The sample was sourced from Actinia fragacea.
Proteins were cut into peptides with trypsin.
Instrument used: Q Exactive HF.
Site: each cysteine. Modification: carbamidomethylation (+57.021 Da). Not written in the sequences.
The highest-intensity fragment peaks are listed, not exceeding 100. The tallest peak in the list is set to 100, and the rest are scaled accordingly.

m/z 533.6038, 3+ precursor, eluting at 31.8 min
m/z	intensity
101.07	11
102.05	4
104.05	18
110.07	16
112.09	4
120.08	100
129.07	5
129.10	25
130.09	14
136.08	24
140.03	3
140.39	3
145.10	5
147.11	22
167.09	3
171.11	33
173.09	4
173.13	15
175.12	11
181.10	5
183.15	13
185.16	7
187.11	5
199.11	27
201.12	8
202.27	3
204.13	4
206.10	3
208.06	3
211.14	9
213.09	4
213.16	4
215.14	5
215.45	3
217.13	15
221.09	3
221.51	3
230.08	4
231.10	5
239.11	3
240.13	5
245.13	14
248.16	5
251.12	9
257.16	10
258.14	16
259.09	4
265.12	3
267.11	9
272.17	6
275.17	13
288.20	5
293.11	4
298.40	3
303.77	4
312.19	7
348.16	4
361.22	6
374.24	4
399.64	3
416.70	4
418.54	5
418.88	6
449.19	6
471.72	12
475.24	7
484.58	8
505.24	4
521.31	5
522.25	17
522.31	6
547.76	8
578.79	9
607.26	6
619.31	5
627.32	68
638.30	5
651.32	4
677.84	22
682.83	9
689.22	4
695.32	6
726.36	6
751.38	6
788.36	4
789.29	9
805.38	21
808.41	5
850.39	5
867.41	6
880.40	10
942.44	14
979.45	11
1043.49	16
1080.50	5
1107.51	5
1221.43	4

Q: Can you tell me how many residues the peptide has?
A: The peptide is 14 residues long.

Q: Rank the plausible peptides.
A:
1. FPTPITHGENMVQK - secure

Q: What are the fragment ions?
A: 101.07 [immonium Q]; 102.05 [immonium E]; 104.05 [immonium M]; 110.07 [immonium H]; 120.08 [immonium F]; 129.10 [y1-H2O]; 130.09 [y1-NH3]; 147.11 [y1]; 171.11 [internal PT-CO]; 181.10 [internal PT-H2O]; 183.15 [internal PI-CO]; 199.11 [internal PT]; 211.14 [internal PI]; 215.14 [internal IT]; 217.13 [a2]; 239.11 [internal TH]; 245.13 [b2]; 257.16 [y2-H2O]; 258.14 [y2-NH3]; 275.17 [y2]; 312.19 [internal TPI]; 374.24 [y3]; 418.54 [y11^3]; 418.88 [y11^3 M+1]; 471.72 [y8^2]; 484.58 [y13^3]; 522.25 [y9^2]; 547.76 [b10^2]; 578.79 [y10^2]; 627.32 [y11^2]; 677.84 [y12^2]; 726.36 [y13^2]; 788.36 [y7-NH3]; 805.38 [y7]; 942.44 [y8]; 1043.49 [y9]